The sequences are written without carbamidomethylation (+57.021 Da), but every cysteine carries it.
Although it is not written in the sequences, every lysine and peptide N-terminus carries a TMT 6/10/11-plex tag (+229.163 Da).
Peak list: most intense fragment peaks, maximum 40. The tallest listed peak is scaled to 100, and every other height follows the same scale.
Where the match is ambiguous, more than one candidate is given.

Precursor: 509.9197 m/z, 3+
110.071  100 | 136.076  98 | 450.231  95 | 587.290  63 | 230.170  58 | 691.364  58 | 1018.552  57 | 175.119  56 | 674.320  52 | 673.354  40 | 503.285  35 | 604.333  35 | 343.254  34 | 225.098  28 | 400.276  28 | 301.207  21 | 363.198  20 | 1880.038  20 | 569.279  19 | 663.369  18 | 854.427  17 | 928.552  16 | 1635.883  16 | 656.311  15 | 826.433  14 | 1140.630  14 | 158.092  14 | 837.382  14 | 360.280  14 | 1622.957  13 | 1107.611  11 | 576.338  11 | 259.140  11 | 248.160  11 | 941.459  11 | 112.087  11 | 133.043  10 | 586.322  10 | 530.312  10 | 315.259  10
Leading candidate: LCTSYSHSSTR
Reliability: 99%
Molecular formula: C60[13C]4H103N18[15N]O22S
Theoretical neutral mass: 1526.7350 Da
Precursor mass error: +1.5 ppm
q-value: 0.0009
From protein: Golgi SNAP receptor complex member 1 (GOSR1, O95249)
Residues: 33-43
Species: Homo sapiens
Explained peaks: 175.119 is y1; 363.198 is y3; 450.231 is y4; 587.290 is y5; 674.320 is y6; 837.382 is y7; 343.254 is b1; 503.285 is b2; 604.333 is b3; 691.364 is b4; 854.427 is b5; 941.459 is b6; 158.092 is y1-17; 259.140 is y2-17; 569.279 is y5-18; 656.311 is y6-18; 586.322 is b3-18; 673.354 is b4-18; 315.259 is a1; 576.338 is a3; 663.369 is a4; 826.433 is a5; 225.098 is internal-SH; 110.071 is immonium H; 112.087 is immonium R-17; 133.043 is immonium C(cam); 136.076 is immonium Y; 230.170 is cleaved tag

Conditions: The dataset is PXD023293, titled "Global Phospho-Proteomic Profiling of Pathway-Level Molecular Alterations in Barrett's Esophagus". Sample: Homo sapiens. Conditions of this sample: material: esophageal biopsy; multiplexed: Barrett's esophagus, paired adjacent normal and non-Barrett's control biopsies. The sample was digested using trypsin. Instrument: Q Exactive HF-X. The software merged each recognised isotope cluster into one peak at charge 1.